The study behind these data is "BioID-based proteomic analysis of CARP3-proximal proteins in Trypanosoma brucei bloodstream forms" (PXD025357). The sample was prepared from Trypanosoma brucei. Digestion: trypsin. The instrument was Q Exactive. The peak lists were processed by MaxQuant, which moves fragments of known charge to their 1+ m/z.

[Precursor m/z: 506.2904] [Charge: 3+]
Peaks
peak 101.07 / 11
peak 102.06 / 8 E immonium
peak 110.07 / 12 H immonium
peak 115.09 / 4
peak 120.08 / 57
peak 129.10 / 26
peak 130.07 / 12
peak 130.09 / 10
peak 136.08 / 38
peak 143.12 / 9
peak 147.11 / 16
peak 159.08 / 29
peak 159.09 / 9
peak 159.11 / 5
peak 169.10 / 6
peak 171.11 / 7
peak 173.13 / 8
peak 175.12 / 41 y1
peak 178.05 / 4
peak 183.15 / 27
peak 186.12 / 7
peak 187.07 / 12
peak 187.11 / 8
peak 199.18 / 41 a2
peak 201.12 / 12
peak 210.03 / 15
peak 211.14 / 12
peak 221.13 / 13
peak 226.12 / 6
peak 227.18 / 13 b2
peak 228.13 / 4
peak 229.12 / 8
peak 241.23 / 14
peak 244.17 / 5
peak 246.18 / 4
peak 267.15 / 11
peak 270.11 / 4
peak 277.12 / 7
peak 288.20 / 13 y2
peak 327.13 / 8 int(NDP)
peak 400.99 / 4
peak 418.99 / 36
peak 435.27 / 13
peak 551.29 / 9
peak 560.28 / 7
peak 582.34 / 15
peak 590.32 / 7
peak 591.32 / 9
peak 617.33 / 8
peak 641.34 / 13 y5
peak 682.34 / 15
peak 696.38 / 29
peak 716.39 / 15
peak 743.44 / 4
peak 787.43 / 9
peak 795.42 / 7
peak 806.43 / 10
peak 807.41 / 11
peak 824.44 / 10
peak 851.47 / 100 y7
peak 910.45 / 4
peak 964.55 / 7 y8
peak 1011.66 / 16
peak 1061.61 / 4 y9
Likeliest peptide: LLNDPLPIESHLR (prob. 90%)
Modifications: none
Error: +5.6 ppm
Share of listed intensity explained: 28%
Bond coverage: 7 of 12
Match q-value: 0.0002
Precursor neutral mass: 1515.849 Da
Order not shown by the fragments: N3-D4, P7-I8, E9-H11